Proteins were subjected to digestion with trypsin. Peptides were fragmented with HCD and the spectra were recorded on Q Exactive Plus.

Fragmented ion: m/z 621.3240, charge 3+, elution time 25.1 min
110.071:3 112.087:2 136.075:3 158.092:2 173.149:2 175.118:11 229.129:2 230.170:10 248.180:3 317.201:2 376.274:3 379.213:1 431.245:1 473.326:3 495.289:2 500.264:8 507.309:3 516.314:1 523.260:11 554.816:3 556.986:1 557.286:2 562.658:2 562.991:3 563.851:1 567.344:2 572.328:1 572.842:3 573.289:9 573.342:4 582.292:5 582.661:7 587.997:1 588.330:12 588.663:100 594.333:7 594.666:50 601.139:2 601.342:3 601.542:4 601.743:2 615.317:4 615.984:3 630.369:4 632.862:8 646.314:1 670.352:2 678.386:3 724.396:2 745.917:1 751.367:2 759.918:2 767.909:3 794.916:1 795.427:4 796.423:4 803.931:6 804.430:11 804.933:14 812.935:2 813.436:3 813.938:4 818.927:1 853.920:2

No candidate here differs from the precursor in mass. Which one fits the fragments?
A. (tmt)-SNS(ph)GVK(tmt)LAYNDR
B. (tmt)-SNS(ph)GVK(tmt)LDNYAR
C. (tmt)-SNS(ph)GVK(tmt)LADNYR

(B)
Matched ions (b and y): 6 for A, 8 for B and 6 for C.

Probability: 99%
Assignments: y(1) +R = 175.118 | y(4) +NYA = 523.260 | y(6) +LD = 751.367 | y(7)++ +K(tmt) = 554.816 | y(9)++ +GV = 632.862 | b(1) +(tmt)-S = 317.201 | b(2) +N = 431.245 | b(8)++ = 670.352 | y(1)-NH3 = 158.092 | y(2)-NH3 = 229.129 | y(11)-H3PO4++ = 724.396 | b(3)-H3PO4 = 500.264 | b(4)-H3PO4 = 557.286 | b(6)-H3PO4++ = 507.309 | b(7)-H3PO4++ = 563.851 | b(9)-H3PO4++ = 678.386 | b(10)-H3PO4++ = 759.918 | b(11)-H3PO4++ = 795.427 | precursor-H3PO4+++ = 588.663 | precursor-H2O+++ = 615.317 | immonium R-NH3 = 112.087 | immonium Y = 136.075 | cleaved tag = 230.170